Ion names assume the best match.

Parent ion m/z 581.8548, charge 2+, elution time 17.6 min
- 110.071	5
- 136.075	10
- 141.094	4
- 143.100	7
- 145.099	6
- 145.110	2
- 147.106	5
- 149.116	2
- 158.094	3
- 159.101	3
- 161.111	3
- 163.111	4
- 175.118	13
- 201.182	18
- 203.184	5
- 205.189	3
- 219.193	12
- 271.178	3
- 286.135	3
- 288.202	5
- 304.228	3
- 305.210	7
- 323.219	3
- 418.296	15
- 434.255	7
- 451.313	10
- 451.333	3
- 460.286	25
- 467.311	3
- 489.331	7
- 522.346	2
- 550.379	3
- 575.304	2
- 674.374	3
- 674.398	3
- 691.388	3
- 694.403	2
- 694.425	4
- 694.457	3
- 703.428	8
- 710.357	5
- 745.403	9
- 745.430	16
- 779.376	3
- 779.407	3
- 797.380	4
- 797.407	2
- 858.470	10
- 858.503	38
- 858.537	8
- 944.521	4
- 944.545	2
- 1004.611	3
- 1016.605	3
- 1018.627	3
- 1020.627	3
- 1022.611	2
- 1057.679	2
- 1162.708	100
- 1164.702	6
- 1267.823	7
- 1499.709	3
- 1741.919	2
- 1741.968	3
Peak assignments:
y1 +R 175.118
y2 +L 288.202
y4 +AT 460.286
y6 +VD 674.374
b1 +[+304.2054]-L 418.296
b2 +A 489.331
b4 +VD 703.428
y1-NH3 158.094
y2-NH3 271.178
precursor 1162.708
cleaved tag 305.210
Match: [+304.2054]-LAVDATLR [almost certain]
Modifications: an iTRAQ 8-plex tag on the N-terminus; Monoisotopic mass: 1161.7024 Da; Error: -6.3 ppm; Matched intensity: 40%; Neutral mass: 1161.695 Da

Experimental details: Origin (species): Arachis hypogaea. Conditions of this sample: run type: fraction series; material: shell; extract: high-pH reversed-phase peptide fraction; itraq channels: mixed treatment conditions. Cleaved with trypsin. What were the spectra measured on? TripleTOF 5600.